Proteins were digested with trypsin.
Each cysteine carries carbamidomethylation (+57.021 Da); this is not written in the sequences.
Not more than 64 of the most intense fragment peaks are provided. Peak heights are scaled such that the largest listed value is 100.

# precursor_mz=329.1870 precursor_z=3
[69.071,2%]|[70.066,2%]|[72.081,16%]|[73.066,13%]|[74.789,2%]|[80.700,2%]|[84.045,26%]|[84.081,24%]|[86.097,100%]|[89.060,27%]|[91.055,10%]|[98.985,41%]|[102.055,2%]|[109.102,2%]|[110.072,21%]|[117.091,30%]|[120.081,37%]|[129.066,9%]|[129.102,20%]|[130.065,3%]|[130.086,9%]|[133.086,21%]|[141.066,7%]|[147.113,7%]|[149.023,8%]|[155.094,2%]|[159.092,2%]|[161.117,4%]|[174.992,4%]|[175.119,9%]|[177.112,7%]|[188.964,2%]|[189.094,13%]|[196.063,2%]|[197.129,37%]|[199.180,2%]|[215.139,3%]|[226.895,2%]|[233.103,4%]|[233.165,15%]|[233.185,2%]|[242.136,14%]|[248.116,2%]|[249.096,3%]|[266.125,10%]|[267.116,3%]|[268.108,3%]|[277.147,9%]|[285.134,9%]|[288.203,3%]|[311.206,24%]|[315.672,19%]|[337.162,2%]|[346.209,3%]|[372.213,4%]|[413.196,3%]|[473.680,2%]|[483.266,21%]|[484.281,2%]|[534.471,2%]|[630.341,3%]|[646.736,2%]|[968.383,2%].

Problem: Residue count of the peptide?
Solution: Its length is 8 residues.

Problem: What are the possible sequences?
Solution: ELLFHQAK
Reliability: 0.99

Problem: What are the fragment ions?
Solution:
- y1, 147.113
- y3, 346.209
- y4, 483.266
- y4^2, 242.136
- y5, 630.341
- y5^2, 315.672
- y6^2, 372.213
- y1-18, 129.102
- y1-17, 130.086
- a1, 102.055
- a2, 215.139
- HQA internal, 337.162
- immonium E-18, 84.045
- immonium K-17, 84.081
- immonium L/I, 86.097
- immonium H, 110.072
- immonium F, 120.081

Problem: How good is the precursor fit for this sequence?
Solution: The computed m/z is 329.1870; the error is therefore -0.1 ppm.